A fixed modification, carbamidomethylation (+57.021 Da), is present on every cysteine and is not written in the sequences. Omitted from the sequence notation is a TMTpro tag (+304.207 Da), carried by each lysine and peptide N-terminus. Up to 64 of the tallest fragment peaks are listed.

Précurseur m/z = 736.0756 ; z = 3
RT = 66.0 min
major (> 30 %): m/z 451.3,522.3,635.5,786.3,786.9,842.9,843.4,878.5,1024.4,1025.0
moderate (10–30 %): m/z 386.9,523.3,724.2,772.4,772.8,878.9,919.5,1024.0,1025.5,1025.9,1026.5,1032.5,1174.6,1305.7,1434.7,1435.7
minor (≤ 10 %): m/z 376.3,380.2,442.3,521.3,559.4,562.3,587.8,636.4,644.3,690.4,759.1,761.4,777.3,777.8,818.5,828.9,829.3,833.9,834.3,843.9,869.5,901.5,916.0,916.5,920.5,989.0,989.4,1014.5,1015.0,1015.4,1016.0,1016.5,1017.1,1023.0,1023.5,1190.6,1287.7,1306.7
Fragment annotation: 451.3 y1 +K, 522.3 y2 +A, 635.5 y3 +L, 772.4 y4 +H, 386.9 y4++, 1016.5 y6 +DE, 559.4 y7++ +T, 1174.6 y8 +G, 587.8 y8++, 1287.7 y9 +L, 759.1 y12++ +AGT, 916.0 y14++ +WQ, 376.3 b1 +A, 562.3 b2 +W, 690.4 b3 +Q, 761.4 b4 +A, 818.5 b5 +G, 919.5 b6 +T, 1032.5 b7 +L, 1190.6 b9 +GT, 1305.7 b10 +D, 1434.7 b11 +E, 786.3 b12++ +H, 842.9 b13++ +L, 878.5 b14++ +A, 1014.5 b7-H2O, 777.3 b12-H2O++, 833.9 b13-H2O++, 869.5 b14-H2O++, 644.3 y9++ or b10-H2O++, 523.3 y2 isotope, 636.4 y3 isotope, 920.5 b6 isotope, 1306.7 b10 isotope, 1435.7 b11 isotope
Rank 1: AWQAGTLGTDEHLAK (prob. 99%)
Chemical formula: C86[13C]14H158N22[15N]4O29
Theoretical neutral mass: 2205.2039 Da
Precursor error: +0.5 ppm
Share of listed intensity explained: 61%
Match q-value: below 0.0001
Source protein: Probable phosphoketolase (KY5_7543c, A0A291QLH4)
Protein positions: 434-448
Taxon: Streptomyces formicae
Observed mass: 2205.205 Da
Stretches of unproven order: none

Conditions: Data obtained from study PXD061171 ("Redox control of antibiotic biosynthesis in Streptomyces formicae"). Sample from Streptomyces formicae. The sample: material: whole-cell biomass; medium: SFM agar; time: 5 days growth. Protease: trypsin. Precursors were fragmented using CID; instrument: Orbitrap Eclipse. The fragment scans are low resolution (about ±0.5 m/z).